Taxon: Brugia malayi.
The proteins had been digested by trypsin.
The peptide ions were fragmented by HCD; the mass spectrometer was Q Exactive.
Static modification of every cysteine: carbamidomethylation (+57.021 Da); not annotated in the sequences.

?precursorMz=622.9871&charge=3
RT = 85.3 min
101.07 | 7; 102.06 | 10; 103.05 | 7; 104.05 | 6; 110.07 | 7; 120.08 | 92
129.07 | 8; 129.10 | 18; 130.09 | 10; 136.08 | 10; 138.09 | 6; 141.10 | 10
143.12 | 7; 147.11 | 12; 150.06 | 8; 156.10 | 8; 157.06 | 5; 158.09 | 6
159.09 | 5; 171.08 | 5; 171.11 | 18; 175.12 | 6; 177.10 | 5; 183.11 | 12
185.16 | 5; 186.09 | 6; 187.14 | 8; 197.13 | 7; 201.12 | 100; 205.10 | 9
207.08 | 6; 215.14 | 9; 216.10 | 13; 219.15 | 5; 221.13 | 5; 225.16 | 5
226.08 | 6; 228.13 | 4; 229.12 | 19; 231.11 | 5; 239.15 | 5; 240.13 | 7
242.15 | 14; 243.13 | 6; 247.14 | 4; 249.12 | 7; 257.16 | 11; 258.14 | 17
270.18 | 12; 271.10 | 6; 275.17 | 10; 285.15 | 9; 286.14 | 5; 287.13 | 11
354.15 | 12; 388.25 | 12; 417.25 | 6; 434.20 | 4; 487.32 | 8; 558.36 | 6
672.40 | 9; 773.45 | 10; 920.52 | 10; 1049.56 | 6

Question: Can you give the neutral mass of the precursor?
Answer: Taking the proton mass 1.00728 off the m/z and then multiplying by 3 gives 1865.939 Da.

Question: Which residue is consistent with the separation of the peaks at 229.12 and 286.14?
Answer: Peak-to-peak difference 57.02; matches glycine (G), residue mass 57.02.

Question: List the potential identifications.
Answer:
1. DLGGSSSTLEFTNAVIQK	very strong

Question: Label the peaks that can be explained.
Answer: y1 147.11, y2 275.17, y2 2+ 138.09, y3 388.25, y4 487.32, y5 558.36, y6 672.40, y7 773.45, y8 920.52, y9 1049.56, b2 229.12, b3 286.14, y1-H2O 129.10, y1-NH3 130.09, y2-H2O 257.16, a2 201.12, a3 258.14, internal LG-CO 143.12, internal NA-CO 158.09, internal LG 171.11, internal NA 186.09, internal TL-CO 187.14, internal TL-H2O 197.13, internal TL 215.14, internal TN 216.10, internal FT-CO 221.13, internal LGG 228.13, internal FT-H2O 231.11, internal IQ 242.15, internal LE 243.13, internal FT 249.12, internal NAV 285.15, internal TNA 287.13, internal FTNA 434.20, imm Q 101.07, imm E 102.06, imm F 120.08

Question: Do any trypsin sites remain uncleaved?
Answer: No site was missed.

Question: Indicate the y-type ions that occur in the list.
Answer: y1, y2, y3, y4, y5, y6, y7, y8 and y9.

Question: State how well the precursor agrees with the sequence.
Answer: Calculation gives m/z 622.9863, hence an error of +1.3 ppm.